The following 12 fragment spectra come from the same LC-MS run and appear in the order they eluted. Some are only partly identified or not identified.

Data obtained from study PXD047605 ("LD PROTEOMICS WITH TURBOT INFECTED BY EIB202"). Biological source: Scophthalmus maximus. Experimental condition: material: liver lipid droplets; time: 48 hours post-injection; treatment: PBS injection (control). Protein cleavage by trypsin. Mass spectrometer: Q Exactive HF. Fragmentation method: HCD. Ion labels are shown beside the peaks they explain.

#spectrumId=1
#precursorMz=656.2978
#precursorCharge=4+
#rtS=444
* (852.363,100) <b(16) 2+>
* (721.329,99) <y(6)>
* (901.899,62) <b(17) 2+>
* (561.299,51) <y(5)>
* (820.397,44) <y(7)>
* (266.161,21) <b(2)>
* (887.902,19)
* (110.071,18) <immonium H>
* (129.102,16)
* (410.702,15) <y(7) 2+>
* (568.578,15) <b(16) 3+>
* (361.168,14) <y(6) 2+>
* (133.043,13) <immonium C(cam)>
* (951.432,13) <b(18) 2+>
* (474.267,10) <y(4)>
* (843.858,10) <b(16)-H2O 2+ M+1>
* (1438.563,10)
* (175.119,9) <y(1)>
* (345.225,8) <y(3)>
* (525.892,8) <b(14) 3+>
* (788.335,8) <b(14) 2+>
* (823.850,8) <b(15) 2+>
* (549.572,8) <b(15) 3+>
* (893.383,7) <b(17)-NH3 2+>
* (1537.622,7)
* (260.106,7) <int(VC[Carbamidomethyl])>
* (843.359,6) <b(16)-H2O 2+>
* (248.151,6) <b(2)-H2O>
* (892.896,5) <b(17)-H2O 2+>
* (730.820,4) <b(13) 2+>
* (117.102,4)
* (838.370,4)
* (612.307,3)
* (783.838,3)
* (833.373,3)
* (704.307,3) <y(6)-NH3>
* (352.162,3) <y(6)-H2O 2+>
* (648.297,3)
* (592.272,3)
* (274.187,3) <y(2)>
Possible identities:
1. HKPLGENNC[Carbamidomethyl]GHSEDAGVVC[Carbamidomethyl]SEAVR, probability 98%
Modifications: carbamidomethylation on C9 and carbamidomethylation on C19 | Theoretical neutral mass: 2621.1711 Da | Mass error: -3.4 ppm | Neutral mass: 2621.162 Da | Peptide ends: one end was not made by the enzyme | Residues the ladder does not order: H1-K2, P3-E13

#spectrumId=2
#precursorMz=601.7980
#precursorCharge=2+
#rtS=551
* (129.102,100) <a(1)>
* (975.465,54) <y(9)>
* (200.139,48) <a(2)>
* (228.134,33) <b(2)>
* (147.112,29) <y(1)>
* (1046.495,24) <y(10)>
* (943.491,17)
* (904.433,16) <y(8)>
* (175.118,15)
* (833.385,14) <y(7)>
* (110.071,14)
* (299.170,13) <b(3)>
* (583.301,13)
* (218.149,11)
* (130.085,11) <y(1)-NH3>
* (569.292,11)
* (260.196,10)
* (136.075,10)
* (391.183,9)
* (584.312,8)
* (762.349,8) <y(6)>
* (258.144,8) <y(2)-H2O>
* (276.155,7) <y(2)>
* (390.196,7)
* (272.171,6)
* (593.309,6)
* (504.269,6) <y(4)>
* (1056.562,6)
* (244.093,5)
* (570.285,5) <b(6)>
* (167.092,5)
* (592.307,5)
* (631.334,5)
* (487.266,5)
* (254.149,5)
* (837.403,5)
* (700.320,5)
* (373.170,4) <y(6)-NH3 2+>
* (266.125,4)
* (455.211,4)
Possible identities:
1. [Carbamidomethyl]-VAAAAEEEVEK, probability 85%
Modifications: carbamidomethylation on the N-terminus | Theoretical neutral mass: 1201.5826 Da | Mass error: -1.0 ppm | Neutral mass: 1201.581 Da | Residues the ladder does not order: E8-V9

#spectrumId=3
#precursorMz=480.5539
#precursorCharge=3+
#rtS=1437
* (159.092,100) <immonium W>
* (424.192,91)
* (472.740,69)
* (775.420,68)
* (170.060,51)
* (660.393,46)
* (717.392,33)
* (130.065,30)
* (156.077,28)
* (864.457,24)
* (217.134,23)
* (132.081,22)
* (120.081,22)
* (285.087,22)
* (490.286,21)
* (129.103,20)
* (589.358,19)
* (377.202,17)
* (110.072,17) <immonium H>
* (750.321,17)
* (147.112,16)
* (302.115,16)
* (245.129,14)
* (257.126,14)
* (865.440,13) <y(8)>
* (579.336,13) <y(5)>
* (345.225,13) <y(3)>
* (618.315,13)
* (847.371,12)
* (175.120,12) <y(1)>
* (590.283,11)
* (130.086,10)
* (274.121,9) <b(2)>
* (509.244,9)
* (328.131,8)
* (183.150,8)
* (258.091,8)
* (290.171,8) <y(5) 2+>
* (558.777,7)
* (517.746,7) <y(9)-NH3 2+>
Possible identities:
1. WSDWGDNPHIGR, probability 80%
Neutral mass: 1438.640 Da

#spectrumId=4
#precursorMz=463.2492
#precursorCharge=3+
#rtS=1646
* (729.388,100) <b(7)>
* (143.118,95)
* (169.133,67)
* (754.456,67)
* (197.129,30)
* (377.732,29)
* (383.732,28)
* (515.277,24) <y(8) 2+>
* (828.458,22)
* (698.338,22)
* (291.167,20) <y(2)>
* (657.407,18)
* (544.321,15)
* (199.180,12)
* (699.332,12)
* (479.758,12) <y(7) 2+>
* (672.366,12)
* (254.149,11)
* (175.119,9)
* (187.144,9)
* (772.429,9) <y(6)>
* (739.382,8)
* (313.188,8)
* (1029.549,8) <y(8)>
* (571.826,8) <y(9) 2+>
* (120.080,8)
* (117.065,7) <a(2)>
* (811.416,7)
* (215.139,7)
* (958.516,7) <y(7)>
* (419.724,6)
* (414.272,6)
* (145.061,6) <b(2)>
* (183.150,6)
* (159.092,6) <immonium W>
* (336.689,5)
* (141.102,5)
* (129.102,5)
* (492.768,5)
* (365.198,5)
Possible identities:
1. SGTIAWLRPDSK[Carbamidomethyl], probability 45%
2. SGTIAWLRPD[Carbamidomethyl]SK, probability 10%
Same sequence; the site is what is uncertain.
Neutral mass: 1386.726 Da

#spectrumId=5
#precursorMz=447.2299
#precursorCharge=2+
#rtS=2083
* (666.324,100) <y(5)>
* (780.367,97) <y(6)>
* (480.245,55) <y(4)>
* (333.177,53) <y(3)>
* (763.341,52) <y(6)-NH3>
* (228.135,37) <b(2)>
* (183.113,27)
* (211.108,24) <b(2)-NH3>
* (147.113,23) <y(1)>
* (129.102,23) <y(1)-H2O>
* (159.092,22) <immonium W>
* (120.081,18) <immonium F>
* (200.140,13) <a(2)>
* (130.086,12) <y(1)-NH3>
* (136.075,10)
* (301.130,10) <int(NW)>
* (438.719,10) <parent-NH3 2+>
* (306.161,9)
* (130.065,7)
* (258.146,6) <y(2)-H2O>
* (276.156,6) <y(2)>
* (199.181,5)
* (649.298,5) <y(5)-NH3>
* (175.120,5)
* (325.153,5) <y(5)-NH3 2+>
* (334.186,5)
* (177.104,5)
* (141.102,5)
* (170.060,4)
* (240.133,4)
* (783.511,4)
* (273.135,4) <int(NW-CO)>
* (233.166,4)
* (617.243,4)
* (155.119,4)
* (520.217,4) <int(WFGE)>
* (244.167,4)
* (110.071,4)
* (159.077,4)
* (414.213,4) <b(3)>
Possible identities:
1. LNWFGEK, probability 99%
Modifications: none | Theoretical neutral mass: 892.4443 Da | Mass error: +1.1 ppm | Neutral mass: 892.445 Da | Peptide ends: one end was not made by the enzyme | Residues the ladder does not order: none

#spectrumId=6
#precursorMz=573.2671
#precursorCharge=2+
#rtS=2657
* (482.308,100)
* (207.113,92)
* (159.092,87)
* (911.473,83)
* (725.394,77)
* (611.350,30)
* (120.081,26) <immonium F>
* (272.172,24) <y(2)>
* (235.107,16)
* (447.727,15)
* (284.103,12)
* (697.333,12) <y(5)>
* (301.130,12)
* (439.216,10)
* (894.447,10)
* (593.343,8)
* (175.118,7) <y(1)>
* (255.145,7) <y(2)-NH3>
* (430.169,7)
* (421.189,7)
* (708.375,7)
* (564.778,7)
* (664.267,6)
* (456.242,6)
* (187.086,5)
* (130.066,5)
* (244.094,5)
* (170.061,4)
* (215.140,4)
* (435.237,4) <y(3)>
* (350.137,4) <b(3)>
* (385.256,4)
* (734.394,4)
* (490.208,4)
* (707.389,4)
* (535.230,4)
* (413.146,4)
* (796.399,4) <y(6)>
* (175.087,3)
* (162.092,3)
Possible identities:
1. SDFVFDYPR, probability 75%
Neutral mass: 1144.520 Da

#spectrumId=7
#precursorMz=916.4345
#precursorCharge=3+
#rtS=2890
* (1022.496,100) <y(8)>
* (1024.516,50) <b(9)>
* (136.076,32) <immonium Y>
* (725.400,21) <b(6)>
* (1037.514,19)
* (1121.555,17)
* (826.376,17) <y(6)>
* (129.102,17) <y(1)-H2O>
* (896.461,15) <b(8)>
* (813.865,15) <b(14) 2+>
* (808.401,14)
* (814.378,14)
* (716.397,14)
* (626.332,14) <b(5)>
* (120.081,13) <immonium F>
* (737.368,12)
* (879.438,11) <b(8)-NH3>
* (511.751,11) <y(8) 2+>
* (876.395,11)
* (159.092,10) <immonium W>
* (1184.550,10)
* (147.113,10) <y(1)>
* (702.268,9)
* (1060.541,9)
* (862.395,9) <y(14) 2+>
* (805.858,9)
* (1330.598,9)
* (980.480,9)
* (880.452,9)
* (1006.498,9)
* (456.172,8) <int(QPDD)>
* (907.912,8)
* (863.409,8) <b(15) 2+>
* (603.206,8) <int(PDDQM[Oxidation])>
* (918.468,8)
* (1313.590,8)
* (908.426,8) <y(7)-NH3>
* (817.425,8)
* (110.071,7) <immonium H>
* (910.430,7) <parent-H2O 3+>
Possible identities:
1. FIDHIVGNQPDDQM[Oxidation]VPVSDWYQK, probability 55%
2. FIDHIVGNQP[Oxidation]DDQMVPVSDWYQK, probability 35%
Same sequence; the site is what is uncertain.
Neutral mass: 2746.282 Da

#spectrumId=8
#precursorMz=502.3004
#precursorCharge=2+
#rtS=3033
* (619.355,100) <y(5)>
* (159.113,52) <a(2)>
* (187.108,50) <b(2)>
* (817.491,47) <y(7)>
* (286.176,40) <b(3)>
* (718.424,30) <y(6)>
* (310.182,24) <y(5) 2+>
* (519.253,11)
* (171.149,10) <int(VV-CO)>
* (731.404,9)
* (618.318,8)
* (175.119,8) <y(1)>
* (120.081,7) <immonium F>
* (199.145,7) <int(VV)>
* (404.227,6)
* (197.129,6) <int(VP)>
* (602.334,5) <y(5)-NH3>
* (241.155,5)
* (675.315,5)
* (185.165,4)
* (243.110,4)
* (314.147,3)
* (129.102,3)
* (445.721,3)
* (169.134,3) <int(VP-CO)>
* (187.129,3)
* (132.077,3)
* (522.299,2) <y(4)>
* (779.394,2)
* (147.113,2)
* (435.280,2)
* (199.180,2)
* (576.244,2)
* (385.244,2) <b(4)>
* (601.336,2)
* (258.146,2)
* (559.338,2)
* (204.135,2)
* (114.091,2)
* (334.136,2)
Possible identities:
1. SVVVPSFLR, probability 99%
Modifications: none | Theoretical neutral mass: 1002.5862 Da | Mass error: +0.0 ppm | Protein's organism: Scophthalmus maximus | Neutral mass: 1002.586 Da | Peptide ends: one end was not made by the enzyme | Residues the ladder does not order: S1-V2, S6-L8

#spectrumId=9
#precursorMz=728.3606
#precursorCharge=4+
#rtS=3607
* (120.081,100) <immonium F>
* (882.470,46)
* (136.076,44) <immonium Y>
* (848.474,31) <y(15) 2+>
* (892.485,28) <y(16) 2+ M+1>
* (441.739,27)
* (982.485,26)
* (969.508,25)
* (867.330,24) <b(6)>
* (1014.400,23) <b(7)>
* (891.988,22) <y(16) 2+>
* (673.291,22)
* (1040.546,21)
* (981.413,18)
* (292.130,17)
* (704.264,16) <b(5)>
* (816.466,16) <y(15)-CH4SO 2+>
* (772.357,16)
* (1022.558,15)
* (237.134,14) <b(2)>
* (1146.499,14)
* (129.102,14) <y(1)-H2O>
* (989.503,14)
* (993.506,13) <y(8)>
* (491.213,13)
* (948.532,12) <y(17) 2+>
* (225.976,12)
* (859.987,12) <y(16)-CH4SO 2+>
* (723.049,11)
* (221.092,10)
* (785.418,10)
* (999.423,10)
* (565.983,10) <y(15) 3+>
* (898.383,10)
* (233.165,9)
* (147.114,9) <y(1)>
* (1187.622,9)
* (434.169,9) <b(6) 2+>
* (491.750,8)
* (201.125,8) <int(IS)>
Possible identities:
1. VHC[Carbamidomethyl]C[Carbamidomethyl]FYFISPLGHGLKPLDVQFM[Oxidation]K isolated at M+1, probability 85%
Modifications: carbamidomethylation on C3, carbamidomethylation on C4 and oxidation on M23 | Theoretical neutral mass: 2908.4227 Da | Neutral mass: 2909.413 Da (M+1 peak) | Residues the ladder does not order: V1-H2, C3-F5, P10-K16, P17-M23

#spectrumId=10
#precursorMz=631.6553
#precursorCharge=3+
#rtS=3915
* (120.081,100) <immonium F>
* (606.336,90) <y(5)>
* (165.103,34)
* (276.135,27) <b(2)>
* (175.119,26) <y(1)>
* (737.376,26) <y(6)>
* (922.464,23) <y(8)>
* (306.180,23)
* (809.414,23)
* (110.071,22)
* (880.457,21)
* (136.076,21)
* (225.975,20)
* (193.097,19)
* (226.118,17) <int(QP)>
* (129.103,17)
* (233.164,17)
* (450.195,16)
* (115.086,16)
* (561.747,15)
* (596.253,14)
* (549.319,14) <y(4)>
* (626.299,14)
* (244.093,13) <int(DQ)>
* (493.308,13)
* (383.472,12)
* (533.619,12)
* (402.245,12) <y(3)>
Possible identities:
1. FQPQLDQLNAMGFINR isolated at M+1, probability 90%
Modifications: none | Theoretical neutral mass: 1890.9411 Da | Neutral mass: 1891.944 Da (M+1 peak) | Residues the ladder does not order: F1-Q2, P3-L8, N9-A10, I14-N15

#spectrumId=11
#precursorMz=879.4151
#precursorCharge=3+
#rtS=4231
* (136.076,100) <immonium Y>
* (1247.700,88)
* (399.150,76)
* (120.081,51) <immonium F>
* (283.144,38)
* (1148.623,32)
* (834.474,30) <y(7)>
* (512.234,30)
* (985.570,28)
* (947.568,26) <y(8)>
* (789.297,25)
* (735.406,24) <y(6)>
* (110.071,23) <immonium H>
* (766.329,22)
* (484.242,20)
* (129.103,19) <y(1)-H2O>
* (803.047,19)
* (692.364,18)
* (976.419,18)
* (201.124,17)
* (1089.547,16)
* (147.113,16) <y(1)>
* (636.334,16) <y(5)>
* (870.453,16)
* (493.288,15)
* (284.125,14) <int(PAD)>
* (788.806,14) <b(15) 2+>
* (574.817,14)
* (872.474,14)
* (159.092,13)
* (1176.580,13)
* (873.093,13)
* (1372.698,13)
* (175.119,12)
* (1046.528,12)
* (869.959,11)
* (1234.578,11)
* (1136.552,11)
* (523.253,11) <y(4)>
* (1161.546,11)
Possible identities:
1. IYSHDGTDSPADSDDIIVVLN[Deamidated]NFK, probability 45%
2. IYSHDGTDSPADSDDIIVVLNN[Deamidated]FK, probability 40%
Same sequence; the site is what is uncertain.
Neutral mass: 2635.223 Da

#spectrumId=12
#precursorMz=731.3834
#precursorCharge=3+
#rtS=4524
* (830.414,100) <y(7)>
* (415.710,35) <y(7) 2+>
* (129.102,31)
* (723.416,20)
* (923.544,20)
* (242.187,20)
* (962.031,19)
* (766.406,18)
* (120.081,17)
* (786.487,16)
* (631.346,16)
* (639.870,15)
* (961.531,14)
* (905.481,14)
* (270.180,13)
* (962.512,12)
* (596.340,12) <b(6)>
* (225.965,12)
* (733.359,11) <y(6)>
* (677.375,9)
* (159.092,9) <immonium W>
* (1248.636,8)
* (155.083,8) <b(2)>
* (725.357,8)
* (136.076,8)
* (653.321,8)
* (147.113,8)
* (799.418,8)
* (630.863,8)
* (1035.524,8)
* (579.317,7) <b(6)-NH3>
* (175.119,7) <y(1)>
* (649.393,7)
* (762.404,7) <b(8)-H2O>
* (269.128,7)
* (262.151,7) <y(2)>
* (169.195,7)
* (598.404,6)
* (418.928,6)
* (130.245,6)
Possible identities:
1. GPTINLPSLSGPN[Deamidated]LPGWDISR, probability 85%
Modifications: deamidation on N13 | Theoretical neutral mass: 2191.1273 Da | Mass error: +0.5 ppm | Neutral mass: 2191.128 Da | Residues the ladder does not order: G1-P2, T3-L6, P7-L14, G16-I19